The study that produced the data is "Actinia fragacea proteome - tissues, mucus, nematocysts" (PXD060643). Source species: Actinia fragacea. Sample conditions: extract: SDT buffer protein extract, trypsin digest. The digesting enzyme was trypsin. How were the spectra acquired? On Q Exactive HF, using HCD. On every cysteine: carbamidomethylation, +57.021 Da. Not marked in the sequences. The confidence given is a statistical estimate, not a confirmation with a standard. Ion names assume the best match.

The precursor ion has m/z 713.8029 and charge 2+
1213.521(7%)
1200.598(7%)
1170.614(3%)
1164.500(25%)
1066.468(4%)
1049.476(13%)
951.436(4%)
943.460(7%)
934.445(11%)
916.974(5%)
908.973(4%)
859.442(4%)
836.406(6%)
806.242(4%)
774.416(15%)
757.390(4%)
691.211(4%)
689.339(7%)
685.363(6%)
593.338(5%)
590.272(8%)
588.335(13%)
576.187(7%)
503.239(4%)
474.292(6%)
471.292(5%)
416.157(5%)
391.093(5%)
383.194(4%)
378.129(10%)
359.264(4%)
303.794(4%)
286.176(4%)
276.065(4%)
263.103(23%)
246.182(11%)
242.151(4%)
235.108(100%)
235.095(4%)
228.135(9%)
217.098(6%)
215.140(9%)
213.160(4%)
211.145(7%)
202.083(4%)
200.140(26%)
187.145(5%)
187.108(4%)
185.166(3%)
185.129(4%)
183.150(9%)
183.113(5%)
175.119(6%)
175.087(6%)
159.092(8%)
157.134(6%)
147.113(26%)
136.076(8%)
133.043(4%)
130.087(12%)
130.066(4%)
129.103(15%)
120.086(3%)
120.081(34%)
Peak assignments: 120.081 (F immonium); 129.103 (y1-H2O); 130.087 (y1-NH3); 133.043 (C(cam) immonium); 147.113 (y1); 159.092 (W immonium); 185.166 (IV-CO internal); 213.160 (IV internal); 235.108 (a2); 246.182 (y2); 263.103 (b2); 276.065 (DC internal); 359.264 (y3); 378.129 (b3); 391.093 (DDC internal); 416.157 (WND internal); 474.292 (y4); 576.187 (DCWN internal); 588.335 (y5); 757.390 (y6-NH3); 774.416 (y6); 934.445 (y7); 1049.476 (y8); 1164.500 (y9)
Proposed peptide: DFDDCWNDIVK (secure)
PTMs: only the fixed ones | Calculated monoisotopic mass: 1425.5871 Da | Error: +2.9 ppm | Bond coverage: 9 of 10 | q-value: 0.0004 | Source protein: Utrophin-like isoform X1 (LOC116303924, A0A6P8IRC9) | Location: 612-622 | Observed mass: 1425.591 Da | Stretches of unproven order: D1-F2